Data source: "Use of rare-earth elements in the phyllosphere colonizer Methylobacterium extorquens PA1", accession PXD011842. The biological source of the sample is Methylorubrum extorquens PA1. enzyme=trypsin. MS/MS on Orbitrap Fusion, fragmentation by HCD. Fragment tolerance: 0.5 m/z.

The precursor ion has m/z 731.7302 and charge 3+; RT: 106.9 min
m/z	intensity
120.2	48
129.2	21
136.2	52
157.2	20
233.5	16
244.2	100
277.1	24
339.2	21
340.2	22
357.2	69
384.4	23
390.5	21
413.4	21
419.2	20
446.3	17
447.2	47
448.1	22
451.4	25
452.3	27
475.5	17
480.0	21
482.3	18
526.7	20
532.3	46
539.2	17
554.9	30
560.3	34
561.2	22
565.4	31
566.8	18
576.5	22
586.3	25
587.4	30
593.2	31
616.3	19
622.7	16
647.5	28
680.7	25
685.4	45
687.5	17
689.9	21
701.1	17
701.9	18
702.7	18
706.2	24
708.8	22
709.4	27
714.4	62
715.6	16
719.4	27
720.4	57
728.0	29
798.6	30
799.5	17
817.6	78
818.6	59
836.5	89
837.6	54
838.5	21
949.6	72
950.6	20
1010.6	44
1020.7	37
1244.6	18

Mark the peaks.
y2 +PK: 244.2
y3 +L: 357.2
y6++ +QFF: 390.5
y7 +G: 836.5
y8 +I: 949.6
y8++: 475.5
y9 +A: 1020.7
y13++: 720.4
y15++ +PP: 817.6
b4: 447.2
b5 +L: 560.3
b8++ +PPA: 413.4
b10 +GQ: 1010.6
b11++ +Y: 587.4
b12 +A: 1244.6
b12++: 622.7
y1-H2O: 129.2
y3-NH3: 340.2
immonium F: 120.2
immonium Y: 136.2
y7 isotope: 837.6
y8 isotope: 950.6

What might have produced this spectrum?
{"LGFELPPAGQYAIGQFFLPK": 0.99}

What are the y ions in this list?
y2, y3, y6, y7, y8, y9, y13 and y15.

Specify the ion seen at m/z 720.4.
It is y13++ at m/z 720.4: the last 13 residues (AGQYAIGQFFLPK), charge 2+.